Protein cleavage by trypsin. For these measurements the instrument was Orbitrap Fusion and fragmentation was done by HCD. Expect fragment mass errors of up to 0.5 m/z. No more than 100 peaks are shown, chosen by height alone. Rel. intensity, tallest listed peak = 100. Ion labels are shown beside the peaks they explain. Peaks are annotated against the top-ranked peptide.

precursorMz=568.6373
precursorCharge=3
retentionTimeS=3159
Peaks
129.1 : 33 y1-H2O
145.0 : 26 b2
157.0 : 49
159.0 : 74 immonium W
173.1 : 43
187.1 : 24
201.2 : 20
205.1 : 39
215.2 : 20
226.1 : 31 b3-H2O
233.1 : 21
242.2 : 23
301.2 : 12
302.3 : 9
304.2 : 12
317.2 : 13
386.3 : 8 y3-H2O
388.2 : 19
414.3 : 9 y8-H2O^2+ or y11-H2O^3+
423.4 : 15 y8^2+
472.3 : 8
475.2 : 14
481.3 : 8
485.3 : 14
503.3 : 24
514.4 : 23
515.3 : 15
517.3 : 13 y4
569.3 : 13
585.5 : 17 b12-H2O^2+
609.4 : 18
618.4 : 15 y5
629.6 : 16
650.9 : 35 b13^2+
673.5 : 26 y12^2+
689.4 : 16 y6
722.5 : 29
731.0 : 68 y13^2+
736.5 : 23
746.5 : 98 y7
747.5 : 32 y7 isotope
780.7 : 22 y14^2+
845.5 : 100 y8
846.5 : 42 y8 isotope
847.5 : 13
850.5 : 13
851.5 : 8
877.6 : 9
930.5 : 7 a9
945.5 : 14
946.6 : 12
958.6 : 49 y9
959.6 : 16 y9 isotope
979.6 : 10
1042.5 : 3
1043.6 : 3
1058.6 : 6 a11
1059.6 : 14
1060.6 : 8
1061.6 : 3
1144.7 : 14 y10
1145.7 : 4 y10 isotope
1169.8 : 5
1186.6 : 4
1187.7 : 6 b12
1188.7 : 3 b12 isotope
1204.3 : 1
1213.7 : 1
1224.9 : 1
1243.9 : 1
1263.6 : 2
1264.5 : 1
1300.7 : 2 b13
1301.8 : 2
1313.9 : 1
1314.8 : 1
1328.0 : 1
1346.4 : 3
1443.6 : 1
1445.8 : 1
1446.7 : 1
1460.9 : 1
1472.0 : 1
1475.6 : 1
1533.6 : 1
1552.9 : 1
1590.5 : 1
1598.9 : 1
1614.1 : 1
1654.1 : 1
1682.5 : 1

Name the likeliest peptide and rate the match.
GSVDSNWIVGATLEKK (almost certain, 99%)

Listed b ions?
b2, b12 and b13.

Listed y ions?
y4, y5, y6, y7, y8, y9, y10, y12, y13 and y14.